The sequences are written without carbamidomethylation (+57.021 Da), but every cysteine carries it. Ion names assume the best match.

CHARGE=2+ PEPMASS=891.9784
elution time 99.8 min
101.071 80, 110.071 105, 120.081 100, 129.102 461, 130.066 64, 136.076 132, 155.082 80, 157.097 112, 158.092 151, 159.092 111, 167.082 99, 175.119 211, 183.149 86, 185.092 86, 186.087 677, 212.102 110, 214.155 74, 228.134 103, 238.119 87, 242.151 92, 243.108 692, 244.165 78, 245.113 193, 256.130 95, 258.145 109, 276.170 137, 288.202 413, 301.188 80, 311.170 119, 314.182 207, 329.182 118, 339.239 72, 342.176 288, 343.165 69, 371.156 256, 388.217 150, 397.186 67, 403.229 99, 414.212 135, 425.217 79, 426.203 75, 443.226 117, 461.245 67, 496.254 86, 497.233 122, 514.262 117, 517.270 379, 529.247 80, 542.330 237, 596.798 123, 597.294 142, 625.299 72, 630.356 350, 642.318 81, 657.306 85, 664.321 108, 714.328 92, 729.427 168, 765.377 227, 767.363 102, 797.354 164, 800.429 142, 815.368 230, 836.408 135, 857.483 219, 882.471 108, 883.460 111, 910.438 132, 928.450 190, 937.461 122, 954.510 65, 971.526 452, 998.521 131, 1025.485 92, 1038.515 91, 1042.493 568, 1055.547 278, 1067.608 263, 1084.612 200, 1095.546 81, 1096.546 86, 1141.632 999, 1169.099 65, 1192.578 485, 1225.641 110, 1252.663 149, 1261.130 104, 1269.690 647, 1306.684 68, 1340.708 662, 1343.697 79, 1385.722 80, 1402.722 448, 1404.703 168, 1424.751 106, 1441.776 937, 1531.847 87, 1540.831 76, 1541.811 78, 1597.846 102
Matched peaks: y1 +R 175.119, y2 +I 288.202, y3 +D 403.229, y4 +N 517.270, y5 +I 630.356, y6 +V 729.427, y7 +Q 857.483, y8 +N 971.526, y9 +L 1084.612, y10 +G 1141.632, y11 +Q 1269.690, y13 +TA 1441.776, y14 +V 1540.831, b2 +NA 186.087, b3 +G 243.108, b4 +V 342.176, b5 +T 443.226, b6 +A 514.262, b7 +Q 642.318, y11-17 1252.663, y13-17 1424.751, b5-18 425.217, b5-17 426.203, b6-18 496.254, b6-17 497.233, b7-17 625.299, a2 158.092, a4 314.182, precursor-17^2 883.460, internal GV-28 129.102, internal GV 157.097, internal LN 228.134, internal GVT 258.145, internal AGVT 329.182, imm(Q) 101.071
Putative peptide: NAGVTAQGLNQVINDIR - 99%
PTMs: none
Formula: C74H127N25O26
Precursor error: +2.2 ppm
Backbone bonds with an ion: 15 of 16
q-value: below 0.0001
Measured neutral mass: 1781.942 Da
Probably mixed in: YIHDQGTINPSADANWTFKPLPGTTATFESGPK, charge 4, m/z 891.19; its peaks: y2 244.165, y3 301.188, y4 388.217, b3 414.212, y7 765.377, b7 815.368, y8 836.408, b8 928.450, y9 937.461, y10 1038.515, b9 1042.493, y12 1192.578, y14 1402.722

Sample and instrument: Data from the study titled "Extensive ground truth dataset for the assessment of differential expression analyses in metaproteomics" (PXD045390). Digestion was done with trypsin. Fragment spectra were generated by HCD and measured on Orbitrap Exploris 480.